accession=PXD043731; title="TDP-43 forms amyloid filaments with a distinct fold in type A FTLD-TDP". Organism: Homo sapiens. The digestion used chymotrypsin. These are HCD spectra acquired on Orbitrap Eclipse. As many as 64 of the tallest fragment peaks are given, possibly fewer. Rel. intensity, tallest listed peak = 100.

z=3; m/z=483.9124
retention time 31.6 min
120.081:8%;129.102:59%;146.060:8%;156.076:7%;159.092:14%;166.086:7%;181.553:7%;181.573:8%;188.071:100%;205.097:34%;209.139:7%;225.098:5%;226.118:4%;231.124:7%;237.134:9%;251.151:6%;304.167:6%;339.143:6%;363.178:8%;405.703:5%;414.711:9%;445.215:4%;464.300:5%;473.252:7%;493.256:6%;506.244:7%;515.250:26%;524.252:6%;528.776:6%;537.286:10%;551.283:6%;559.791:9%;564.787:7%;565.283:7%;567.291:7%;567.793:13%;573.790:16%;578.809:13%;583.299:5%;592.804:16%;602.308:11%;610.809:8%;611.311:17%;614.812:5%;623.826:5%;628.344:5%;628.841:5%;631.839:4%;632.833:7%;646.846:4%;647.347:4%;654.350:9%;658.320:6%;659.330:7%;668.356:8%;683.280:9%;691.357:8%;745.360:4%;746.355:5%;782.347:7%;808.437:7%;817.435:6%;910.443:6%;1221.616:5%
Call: NSHTQDVKHVVW [high, 99%]
PTMs: none; Explained intensity: 24%; Taxon: Homo sapiens; Residues whose order the peaks leave open: S2-H3, T4-D6
Peak assignments:
120.081:8% <?>;129.102:59% <?>;146.060:8% <?>;156.076:7% <?>;159.092:14% <imm. W>;166.086:7% <?>;181.553:7% <?>;181.573:8% <?>;188.071:100% <?>;205.097:34% <y1>;209.139:7% <?>;225.098:5% <?>;226.118:4% <?>;231.124:7% <?>;237.134:9% <?>;251.151:6% <?>;304.167:6% <y2>;339.143:6% <b3>;363.178:8% <?>;405.703:5% <?>;414.711:9% <?>;445.215:4% <?>;464.300:5% <VKHV internal>;473.252:7% <?>;493.256:6% <?>;506.244:7% <?>;515.250:26% <b9-H2O++>;524.252:6% <b9++>;528.776:6% <?>;537.286:10% <?>;551.283:6% <?>;559.791:9% <?>;564.787:7% <b10-H2O++>;565.283:7% <b10-NH3++>;567.291:7% <?>;567.793:13% <?>;573.790:16% <b10++>;578.809:13% <?>;583.299:5% <?>;592.804:16% <?>;602.308:11% <?>;610.809:8% <?>;611.311:17% <?>;614.812:5% <b11-NH3++>;623.826:5% <?>;628.344:5% <?>;628.841:5% <?>;631.839:4% <?>;632.833:7% <?>;646.846:4% <?>;647.347:4% <?>;654.350:9% <?>;658.320:6% <?>;659.330:7% <?>;668.356:8% <y11++>;683.280:9% <b6>;691.357:8% <?>;745.360:4% <?>;746.355:5% <?>;782.347:7% <b7>;808.437:7% <?>;817.435:6% <?>;910.443:6% <b8>;1221.616:5% <?>